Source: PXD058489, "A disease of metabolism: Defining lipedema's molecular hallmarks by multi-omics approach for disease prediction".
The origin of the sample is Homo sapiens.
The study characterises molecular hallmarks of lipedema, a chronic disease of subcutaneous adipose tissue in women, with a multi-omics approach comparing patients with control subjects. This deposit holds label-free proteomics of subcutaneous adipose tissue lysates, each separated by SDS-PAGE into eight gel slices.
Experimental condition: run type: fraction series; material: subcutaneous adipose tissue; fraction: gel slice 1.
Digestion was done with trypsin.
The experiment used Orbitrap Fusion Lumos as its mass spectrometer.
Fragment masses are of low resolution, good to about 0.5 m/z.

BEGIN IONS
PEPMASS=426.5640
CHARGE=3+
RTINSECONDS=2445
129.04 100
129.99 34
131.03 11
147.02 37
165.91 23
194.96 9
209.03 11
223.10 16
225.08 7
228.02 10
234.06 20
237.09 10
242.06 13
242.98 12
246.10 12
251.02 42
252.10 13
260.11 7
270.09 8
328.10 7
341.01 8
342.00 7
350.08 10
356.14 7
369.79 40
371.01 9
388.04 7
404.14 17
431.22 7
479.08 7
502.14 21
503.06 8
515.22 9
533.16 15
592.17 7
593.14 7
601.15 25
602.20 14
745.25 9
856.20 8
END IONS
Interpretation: KM[+15.9949]EQLEDKIK, probability 90%
Mods: oxidation on M2 | Elemental formula: C54H96N14O19S | Intensity explained: 33% | Cleavages seen: 4 of 9 | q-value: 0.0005 | Measured neutral mass: 1276.670 Da | Order not fixed by the main ion series: K1-M2, E3-Q4, L5-K8
Identified fragments: {"y1": 147.02, "y2": 260.11, "y6": 745.25, "y8^2+": 502.14, "b4": 533.16, "y1-18": 129.04, "y2-18": 242.06, "b4-18": 515.22}